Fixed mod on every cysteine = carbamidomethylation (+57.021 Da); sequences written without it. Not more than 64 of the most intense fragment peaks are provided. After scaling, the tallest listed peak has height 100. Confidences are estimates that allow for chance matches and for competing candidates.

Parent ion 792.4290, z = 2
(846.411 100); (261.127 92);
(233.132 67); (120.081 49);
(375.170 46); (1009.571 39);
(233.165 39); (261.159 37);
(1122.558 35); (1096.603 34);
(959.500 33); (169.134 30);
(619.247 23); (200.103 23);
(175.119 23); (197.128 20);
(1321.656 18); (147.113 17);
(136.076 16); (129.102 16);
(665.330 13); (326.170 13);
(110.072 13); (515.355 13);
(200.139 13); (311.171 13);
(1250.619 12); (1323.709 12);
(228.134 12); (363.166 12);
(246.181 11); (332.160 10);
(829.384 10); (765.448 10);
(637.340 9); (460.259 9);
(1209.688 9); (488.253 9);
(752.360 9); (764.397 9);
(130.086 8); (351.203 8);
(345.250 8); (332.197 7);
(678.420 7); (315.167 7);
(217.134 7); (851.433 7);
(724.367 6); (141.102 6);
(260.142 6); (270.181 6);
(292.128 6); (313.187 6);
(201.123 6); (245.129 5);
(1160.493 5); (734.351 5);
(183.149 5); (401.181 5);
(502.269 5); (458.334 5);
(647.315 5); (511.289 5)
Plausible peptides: {"M[Oxidation]LNISPFSYGLVVK": "99%"}
Chemical formula: C74H118N16O20S
Calculated mass: 1582.8429 Da
Mass error: +0.3 ppm
Share of listed intensity explained: 53%
Order taken from the database: M1-L2, P6-F7
Fragment ions: b2 at 261.13, a2 at 233.13, imm(F) at 120.08, b3 at 375.17, y9 at 1009.57, y10 at 1096.60, b2-CH4SO at 197.13, b12-NH3 at 1321.66, y1 at 147.11, imm(Y) at 136.08, y1-H2O at 129.10, int(PFSYGL) at 665.33, y5 at 515.36, int(LN-CO) at 200.14, b3-CH4SO at 311.17, int(LN) at 228.13, y2 at 246.18, int(SPF) at 332.16, y7 at 765.45, a4 at 460.26, y11 at 1209.69, b4 at 488.25, y1-NH3 at 130.09, y3 at 345.25, y6 at 678.42, int(NIS) at 315.17, int(PF-CO) at 217.13, int(GLV) at 270.18, int(IS) at 201.12, int(PF) at 245.13, y4 at 458.33, b5-CH4SO at 511.29

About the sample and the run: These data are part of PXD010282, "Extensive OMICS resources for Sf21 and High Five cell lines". Organisms in this study: Spodoptera frugiperda and Trichoplusia ni. Cleaved with trypsin. The peak lists were processed by MaxQuant, which moves fragments of known charge to their 1+ m/z.